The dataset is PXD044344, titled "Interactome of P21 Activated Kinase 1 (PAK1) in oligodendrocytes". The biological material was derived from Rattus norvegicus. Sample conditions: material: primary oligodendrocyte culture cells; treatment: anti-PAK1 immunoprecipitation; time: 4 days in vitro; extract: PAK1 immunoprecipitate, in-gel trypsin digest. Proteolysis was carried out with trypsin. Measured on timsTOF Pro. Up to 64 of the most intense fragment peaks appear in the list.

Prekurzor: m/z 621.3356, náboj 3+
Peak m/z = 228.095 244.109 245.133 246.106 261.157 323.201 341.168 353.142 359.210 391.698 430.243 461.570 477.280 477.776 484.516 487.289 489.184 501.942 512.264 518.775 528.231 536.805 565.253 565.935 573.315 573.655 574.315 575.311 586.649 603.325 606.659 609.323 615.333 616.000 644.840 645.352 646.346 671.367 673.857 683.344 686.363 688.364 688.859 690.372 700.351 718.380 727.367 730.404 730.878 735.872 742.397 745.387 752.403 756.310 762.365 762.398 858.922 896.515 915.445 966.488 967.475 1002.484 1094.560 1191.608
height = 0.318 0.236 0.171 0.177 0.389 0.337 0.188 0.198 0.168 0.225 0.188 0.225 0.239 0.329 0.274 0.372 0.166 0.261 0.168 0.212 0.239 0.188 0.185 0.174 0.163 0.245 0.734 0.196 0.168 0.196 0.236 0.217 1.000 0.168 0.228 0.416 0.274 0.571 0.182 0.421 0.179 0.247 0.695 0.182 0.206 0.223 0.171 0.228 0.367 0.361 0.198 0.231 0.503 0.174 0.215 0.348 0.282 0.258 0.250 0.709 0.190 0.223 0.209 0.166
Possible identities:
#1 SGTLKSPPKGFDTTAINK (secure, 99%)
Calculated mass: 1860.9945 Da | Precursor error: -5.1 ppm | Matched intensity: 42% | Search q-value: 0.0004 | Protein match: Rho guanine nucleotide exchange factor 7 (Arhgef7, O55043) | Protein's organism: Rattus norvegicus | Stretches of unproven order: S1-G2, P8-K9, D12-I16, N17-K18
Fragment assignments: {"b3-H2O+": 228.095, "b3+": 246.106, "y2+": 261.157, "internal-PKGF": 430.243, "b10++": 477.280, "b5+": 487.289, "y16+++": 573.315, "y16+++ 13C": 573.655, "b6+": 574.315, "precursor-H2O+++": 615.333, "y12++": 644.840, "b7+": 671.367, "y13++": 688.364, "b14-H2O++": 700.351, "b15-H2O++": 735.872, "y7-NH3+": 745.387, "y14++": 752.403, "y7+": 762.398, "b9+": 896.515, "y9+": 966.488}